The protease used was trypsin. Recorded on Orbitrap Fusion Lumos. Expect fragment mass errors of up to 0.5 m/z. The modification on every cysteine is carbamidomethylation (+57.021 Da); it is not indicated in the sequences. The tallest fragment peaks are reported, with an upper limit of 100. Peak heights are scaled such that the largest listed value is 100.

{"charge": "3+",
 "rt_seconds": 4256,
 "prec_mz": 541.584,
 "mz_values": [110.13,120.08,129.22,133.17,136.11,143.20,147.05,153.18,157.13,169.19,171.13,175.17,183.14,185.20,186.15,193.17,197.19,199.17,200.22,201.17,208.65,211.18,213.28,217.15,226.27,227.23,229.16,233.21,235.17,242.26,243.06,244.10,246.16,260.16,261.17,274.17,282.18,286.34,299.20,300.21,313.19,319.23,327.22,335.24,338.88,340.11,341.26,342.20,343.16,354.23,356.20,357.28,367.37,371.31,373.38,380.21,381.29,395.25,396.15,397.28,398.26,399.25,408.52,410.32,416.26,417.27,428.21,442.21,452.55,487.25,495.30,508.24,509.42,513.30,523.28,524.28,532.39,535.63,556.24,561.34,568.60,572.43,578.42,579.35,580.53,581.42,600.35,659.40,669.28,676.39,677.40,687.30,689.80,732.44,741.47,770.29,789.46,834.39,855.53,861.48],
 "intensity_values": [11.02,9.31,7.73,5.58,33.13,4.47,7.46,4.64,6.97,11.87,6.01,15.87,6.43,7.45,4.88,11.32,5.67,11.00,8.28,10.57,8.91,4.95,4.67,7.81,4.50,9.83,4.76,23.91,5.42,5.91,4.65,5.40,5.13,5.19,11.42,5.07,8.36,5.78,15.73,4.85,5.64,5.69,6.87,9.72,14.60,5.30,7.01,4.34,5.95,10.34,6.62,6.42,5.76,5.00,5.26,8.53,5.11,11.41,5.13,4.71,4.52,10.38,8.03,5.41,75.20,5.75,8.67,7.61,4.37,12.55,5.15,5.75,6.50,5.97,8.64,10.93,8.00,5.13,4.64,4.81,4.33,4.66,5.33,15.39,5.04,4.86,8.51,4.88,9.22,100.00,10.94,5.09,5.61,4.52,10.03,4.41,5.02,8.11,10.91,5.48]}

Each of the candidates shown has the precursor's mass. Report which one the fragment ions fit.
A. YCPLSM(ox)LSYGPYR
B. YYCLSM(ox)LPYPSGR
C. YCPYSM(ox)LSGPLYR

B, i.e. YYCLSM(ox)LPYPSGR. Matched b and y ions per candidate: 6 for A, 15 for B and 4 for C.

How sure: confident, 99%
Labelled peaks: 136.11 Imm-Y, 175.17 y1, 208.65 y4 2+, 299.20 a2, 319.23 y3, 327.22 b2, 338.88 y6 2+, 395.25 y7 2+, 399.25 y4-NH3, 416.26 y4, 417.27 y4 iso1, 487.25 b3, 561.34 y5-H2O, 579.35 y5, 580.53 y5 iso1, 600.35 b4, 669.28 b5-H2O, 676.39 y6, 677.40 y6 iso1, 687.30 b5, 789.46 y7, 834.39 b6